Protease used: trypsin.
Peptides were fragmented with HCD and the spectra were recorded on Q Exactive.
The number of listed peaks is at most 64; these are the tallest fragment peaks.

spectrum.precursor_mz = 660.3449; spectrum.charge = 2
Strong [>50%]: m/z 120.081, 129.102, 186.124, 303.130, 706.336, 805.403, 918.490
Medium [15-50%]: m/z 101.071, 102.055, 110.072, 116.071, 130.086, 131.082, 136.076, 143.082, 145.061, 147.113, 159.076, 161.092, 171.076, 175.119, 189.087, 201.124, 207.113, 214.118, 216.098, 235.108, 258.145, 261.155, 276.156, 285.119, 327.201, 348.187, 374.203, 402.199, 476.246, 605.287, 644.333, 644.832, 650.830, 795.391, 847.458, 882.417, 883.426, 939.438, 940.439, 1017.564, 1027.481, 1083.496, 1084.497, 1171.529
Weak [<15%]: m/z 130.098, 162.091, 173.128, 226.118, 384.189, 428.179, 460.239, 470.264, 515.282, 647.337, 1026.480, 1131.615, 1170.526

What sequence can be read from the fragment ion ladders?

The precursor ion (m/z 660.3449, charge 2+) has a neutral mass of 1318.675 Da.

Reading from the C-terminal end, the y series starts at water plus a proton (19.018):
y1 147.113: +128.095 = K
y2 261.155: +114.042 = N
y3 348.187: +87.032 = S
y 476.246: +128.059 = a gap that could be Q, or A + G
y 605.287: +129.041 = E
y 706.336: +101.049 = T
y 805.403: +99.067 = V
y 918.490: +113.087 = L/I
y 1017.564: +99.074 = V
Interval from the last y ion to the full peptide (MH+): 302.12 = an open gap

b series, reading in from the N-terminus, initial value a proton (1.007):
b2 189.087: +188.080 = a gap that could be G + M, or S + T
b3 303.130: +114.043 = N
b4 402.199: +99.069 = V
b5 515.282: +113.083 = L/I

Partial sequence: <gap 188.080>NVLVTE<gap 128.059>SNK. L = Leu or Ile.

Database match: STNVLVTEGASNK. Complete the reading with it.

188.080 = ST (calculated 188.080)
128.059 = GA (calculated 128.059)
Its calculated mass is 1318.673 Da, and the precursor gives 1318.675.

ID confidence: 99%
Fragment annotation: 102.055 [imm(E)], 129.102 [y(1)-H2O], 130.086 [y(1)-NH3], 147.113 [y(1)], 161.092 [a(2)], 171.076 [b(2)-H2O], 189.087 [b(2)], 216.098 [int GAS], 261.155 [y(2)], 285.119 [b(3)-H2O], 303.130 [b(3)], 327.201 [int NVL], 348.187 [y(3)], 374.203 [a(4)], 384.189 [b(4)-H2O], 402.199 [b(4)], 476.246 [y(5)], 515.282 [b(5)], 605.287 [y(6)], 706.336 [y(7)], 805.403 [y(8)], 918.490 [y(9)], 1017.564 [y(10)]